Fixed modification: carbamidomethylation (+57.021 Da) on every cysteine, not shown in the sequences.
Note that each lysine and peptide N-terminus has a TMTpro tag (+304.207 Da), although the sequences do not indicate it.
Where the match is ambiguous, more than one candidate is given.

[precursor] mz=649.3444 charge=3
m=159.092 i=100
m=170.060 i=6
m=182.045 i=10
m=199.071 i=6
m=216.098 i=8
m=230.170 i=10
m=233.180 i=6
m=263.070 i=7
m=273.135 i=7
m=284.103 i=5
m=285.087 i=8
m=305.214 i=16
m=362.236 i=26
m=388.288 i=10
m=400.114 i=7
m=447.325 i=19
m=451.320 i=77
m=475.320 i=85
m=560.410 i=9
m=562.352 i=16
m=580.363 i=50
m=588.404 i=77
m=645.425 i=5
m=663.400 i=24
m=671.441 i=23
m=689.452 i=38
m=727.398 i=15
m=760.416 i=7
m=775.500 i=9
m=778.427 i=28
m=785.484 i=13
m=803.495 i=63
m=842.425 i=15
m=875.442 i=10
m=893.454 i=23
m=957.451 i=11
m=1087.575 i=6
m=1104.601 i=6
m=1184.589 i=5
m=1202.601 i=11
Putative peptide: GIITNWDDM[Oxidation]EK, probability 0.99
Modifications: oxidation on M9
Formula: C73[13C]14H138N16[15N]4O27S
Monoisotopic mass: 1945.0112 Da
Error: +0.1 ppm
Intensity explained: 88%
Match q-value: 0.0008
Termini: one end was not made by the enzyme
Order not shown by the fragments: none
Interpreted peaks: {"W immonium": 159.092, "int TN": 216.098, "int DM[Oxidation]": 263.070, "whole tag": 305.214, "b1": 362.236, "a2": 447.325, "y1": 451.320, "b2": 475.320, "a3": 560.410, "y2-H2O": 562.352, "y2": 580.363, "b3": 588.404, "y3-CH4SO": 663.400, "b4-H2O": 671.441, "b4": 689.452, "y3": 727.398, "a5": 775.500, "y4-CH4SO": 778.427, "b5-H2O": 785.484, "b5": 803.495, "y4": 842.425, "y5-CH4SO": 893.454, "y5": 957.451, "b7-NH3": 1087.575, "b7": 1104.601, "b8-NH3": 1202.601}

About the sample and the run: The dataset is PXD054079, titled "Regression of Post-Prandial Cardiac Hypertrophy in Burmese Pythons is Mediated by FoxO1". Biological source: Python bivittatus. Recorded for this sample: material: heart ventricle tissue; mixed: pooled feeding timepoints (TMT multiplex). Protein digestion was performed with trypsin. Instrument of acquisition: Q Exactive HF-X. These are deconvoluted peaks, so an ion of higher charge, the precursor included, can appear at its 1+ m/z.